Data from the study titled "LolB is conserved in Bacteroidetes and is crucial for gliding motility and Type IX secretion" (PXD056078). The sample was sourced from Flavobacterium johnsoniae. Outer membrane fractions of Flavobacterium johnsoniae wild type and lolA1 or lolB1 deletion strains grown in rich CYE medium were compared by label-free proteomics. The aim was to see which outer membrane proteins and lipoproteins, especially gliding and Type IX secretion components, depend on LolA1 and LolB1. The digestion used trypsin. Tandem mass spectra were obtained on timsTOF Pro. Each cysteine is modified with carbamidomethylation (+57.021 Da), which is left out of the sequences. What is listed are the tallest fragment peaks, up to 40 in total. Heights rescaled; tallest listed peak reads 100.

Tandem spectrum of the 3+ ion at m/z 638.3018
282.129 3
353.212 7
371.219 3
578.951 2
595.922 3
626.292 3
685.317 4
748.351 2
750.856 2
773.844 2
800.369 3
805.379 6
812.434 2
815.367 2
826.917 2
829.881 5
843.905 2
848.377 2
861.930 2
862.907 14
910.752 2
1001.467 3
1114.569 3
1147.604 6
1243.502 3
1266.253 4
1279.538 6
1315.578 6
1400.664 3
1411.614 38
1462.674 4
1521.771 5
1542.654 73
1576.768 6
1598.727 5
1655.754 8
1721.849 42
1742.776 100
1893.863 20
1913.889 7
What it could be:
  GISIMPAHYEEKEFFD: probable
PTMs: none
Monoisotopic mass: 1911.8713 Da
Bonds covered: 5 of 15
Residues whose order the peaks leave open: G1-I2, P6-E11, K12-D16
Peak labels:
353.212: b4-H2O
685.317: y5
1411.614: y11
1542.654: y12
1655.754: y13
1742.776: y14